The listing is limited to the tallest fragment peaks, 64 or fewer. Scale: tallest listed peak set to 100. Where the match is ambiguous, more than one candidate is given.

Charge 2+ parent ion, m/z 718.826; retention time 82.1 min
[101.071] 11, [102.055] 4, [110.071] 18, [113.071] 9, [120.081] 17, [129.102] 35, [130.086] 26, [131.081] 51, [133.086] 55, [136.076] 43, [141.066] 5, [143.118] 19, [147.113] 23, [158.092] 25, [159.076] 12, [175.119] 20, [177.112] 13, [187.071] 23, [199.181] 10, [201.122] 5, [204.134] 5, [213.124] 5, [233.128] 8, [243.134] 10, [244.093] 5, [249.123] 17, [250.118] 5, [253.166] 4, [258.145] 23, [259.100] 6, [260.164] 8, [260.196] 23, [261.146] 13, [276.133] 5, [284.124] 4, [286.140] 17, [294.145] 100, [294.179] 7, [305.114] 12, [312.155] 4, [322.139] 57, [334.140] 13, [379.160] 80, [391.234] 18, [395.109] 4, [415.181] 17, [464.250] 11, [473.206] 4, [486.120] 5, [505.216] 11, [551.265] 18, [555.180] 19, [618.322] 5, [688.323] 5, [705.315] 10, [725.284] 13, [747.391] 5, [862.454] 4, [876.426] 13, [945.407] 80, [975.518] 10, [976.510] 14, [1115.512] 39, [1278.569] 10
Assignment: (+57.02)-TYGLPC(+57.02)HC(+57.02)PFK
ID confidence: 75%
Neutral mass: 1435.637 Da
Fragment annotation:
[101.071] 11 (?), [102.055] 4 (?), [110.071] 18 (imm. H), [113.071] 9 (?), [120.081] 17 (imm. F), [129.102] 35 (y1-H2O+), [130.086] 26 (y1-NH3+), [131.081] 51 (a1+), [133.086] 55 (?), [136.076] 43 (imm. Y), [141.066] 5 (?), [143.118] 19 (?), [147.113] 23 (y1+), [158.092] 25 (?), [159.076] 12 (b1+), [175.119] 20 (?), [177.112] 13 (?), [187.071] 23 (?), [199.181] 10 (?), [201.122] 5 (?), [204.134] 5 (?), [213.124] 5 (?), [233.128] 8 (?), [243.134] 10 (?), [244.093] 5 (?), [249.123] 17 (?), [250.118] 5 (?), [253.166] 4 (?), [258.145] 23 (?), [259.100] 6 (?), [260.164] 8 (?), [260.196] 23 (?), [261.146] 13 (?), [276.133] 5 (?), [284.124] 4 (?), [286.140] 17 (?), [294.145] 100 (a2+), [294.179] 7 (y2+), [305.114] 12 (?), [312.155] 4 (?), [322.139] 57 (b2+), [334.140] 13 (?), [379.160] 80 (b3+), [391.234] 18 (y3+), [395.109] 4 (?), [415.181] 17 (?), [464.250] 11 (?), [473.206] 4 (y7++), [486.120] 5 (?), [505.216] 11 (?), [551.265] 18 (y4+), [555.180] 19 (int(PC(+57.02)HC(+57.02))), [618.322] 5 (?), [688.323] 5 (y5+), [705.315] 10 (?), [725.284] 13 (?), [747.391] 5 (?), [862.454] 4 (?), [876.426] 13 (?), [945.407] 80 (y7+), [975.518] 10 (?), [976.510] 14 (?), [1115.512] 39 (y9+), [1278.569] 10 (y10+)

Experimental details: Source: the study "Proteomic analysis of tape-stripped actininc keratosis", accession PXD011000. The material is from Homo sapiens. Experimental condition: material: skin stratum corneum (tape strip); clinical group: normal skin. The enzyme used for digestion was trypsin. Note that the data were acquired on Q Exactive with HCD fragmentation.